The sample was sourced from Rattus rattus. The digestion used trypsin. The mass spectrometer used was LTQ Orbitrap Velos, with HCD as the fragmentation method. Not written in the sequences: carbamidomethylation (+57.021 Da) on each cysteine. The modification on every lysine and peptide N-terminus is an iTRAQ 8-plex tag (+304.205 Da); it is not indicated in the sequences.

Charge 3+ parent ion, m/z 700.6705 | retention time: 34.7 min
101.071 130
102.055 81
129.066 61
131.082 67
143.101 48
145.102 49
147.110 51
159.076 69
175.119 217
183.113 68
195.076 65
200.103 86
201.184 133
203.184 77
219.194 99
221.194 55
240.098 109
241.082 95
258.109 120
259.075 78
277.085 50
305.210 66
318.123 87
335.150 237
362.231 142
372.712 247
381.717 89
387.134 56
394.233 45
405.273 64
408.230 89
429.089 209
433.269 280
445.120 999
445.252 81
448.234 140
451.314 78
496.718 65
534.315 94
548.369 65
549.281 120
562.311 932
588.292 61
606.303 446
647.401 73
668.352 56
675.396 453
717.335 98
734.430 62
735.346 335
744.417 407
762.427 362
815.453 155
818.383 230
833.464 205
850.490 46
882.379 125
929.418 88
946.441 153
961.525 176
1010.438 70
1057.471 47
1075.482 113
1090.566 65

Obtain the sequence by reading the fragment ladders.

In neutral form, the 3+ precursor at m/z 700.6705 has a mass of 2098.990 Da.

The y series is read from the C-terminus and starts from water plus a proton (19.018):
y1 175.119: +156.101 = R
y2 335.150: +160.031 = C(+57.02)
y3 448.234: +113.084 = L/I
y4 549.281: +101.047 = T
y5 606.303: +57.022 = G
y6 735.346: +129.043 = E
y7 882.379: +147.033 = M(+15.99)
y8 1010.438: +128.059 = Q
MH+ - last y ion: 1089.56 = an open gap

b series (read from the N-terminus; start 1.007, a proton):
b1 362.231: +361.224 = G with the terminal +304.21
b2 433.269: +71.038 = A
b3 562.311: +129.042 = E
b4 675.396: +113.085 = L/I
b5 762.427: +87.031 = S
b6 833.464: +71.037 = A
b7 961.525: +128.061 = Q
b8 1090.566: +129.041 = E

Result: GAELSAQEQM[+15.9949]EGTLCR, 2098.993 Da (calculated). Note that the steps do not separate L from I.

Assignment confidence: almost certain, 99%
Explained peaks: 101.071 (immonium Q) | 102.055 (immonium E) | 131.082 (SA-CO internal) | 159.076 (SA internal) | 175.119 (y1) | 200.103 (AQ internal) | 240.098 (QE-H2O internal) | 258.109 (QE internal) | 259.075 (M[+15.9949]E-H2O internal) | 277.085 (M[+15.9949]E internal) | 305.210 (whole tag) | 318.123 (y2-NH3) | 335.150 (y2) | 362.231 (b1) | 405.273 (a2) | 433.269 (b2) | 448.234 (y3) | 496.718 (y8-H2O++) | 534.315 (a3) | 549.281 (y4) | 562.311 (b3) | 588.292 (y5-H2O) | 606.303 (y5) | 647.401 (a4) | 675.396 (b4) | 717.335 (y6-H2O) | 734.430 (a5) | 735.346 (y6) | 744.417 (b5-H2O) | 762.427 (b5) | 815.453 (b6-H2O) | 818.383 (y7-CH4SO) | 833.464 (b6) | 882.379 (y7) | 946.441 (y8-CH4SO) | 961.525 (b7) | 1010.438 (y8) | 1075.482 (y9-CH4SO) | 1090.566 (b8)